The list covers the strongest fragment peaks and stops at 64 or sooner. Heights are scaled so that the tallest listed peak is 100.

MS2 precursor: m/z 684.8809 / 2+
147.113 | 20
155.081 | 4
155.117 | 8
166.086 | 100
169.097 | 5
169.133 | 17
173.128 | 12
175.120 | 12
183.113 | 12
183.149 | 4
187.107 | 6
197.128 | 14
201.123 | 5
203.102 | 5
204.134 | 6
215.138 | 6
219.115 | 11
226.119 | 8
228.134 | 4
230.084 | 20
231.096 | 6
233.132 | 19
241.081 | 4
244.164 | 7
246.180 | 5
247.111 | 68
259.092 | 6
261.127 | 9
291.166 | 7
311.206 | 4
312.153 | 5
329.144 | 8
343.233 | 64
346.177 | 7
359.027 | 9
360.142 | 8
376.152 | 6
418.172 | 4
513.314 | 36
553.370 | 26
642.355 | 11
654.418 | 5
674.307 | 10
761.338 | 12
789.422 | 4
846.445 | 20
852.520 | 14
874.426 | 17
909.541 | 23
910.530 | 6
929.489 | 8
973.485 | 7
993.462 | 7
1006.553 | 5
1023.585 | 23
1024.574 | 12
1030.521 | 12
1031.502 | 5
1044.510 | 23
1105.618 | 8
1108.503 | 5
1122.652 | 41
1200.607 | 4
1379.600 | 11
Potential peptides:
* VM[+15.9949]VNGPTTPIPVK (99%)
Mods: oxidation on M2; Chemical formula: C61H105N15O18S; Theoretical neutral mass: 1367.7483 Da; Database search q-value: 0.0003; Protein's organism: Homo sapiens; Precursor neutral mass: 1367.747 Da
Identified fragments:
* 147.113 = y(1)
* 246.180 = y(2)
* 343.233 = y(3)
* 553.370 = y(5)
* 654.418 = y(6)
* 852.520 = y(8)
* 909.541 = y(9)
* 1023.585 = y(10)
* 1122.652 = y(11)
* 247.111 = b(2)
* 346.177 = b(3)
* 1006.553 = y(10)-NH3
* 1105.618 = y(11)-NH3
* 183.113 = b(2)-CH4SO
* 219.115 = a(2)
* 418.172 = int(M[+15.9949]VNG)

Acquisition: Origin (species): Homo sapiens. Sample details: material: cells; extract: streptavidin pull-down of biotinylated proteins. Protease for the digest: trypsin. The mass spectrometer was Q Exactive HF. The software merged each recognised isotope cluster into one peak at charge 1.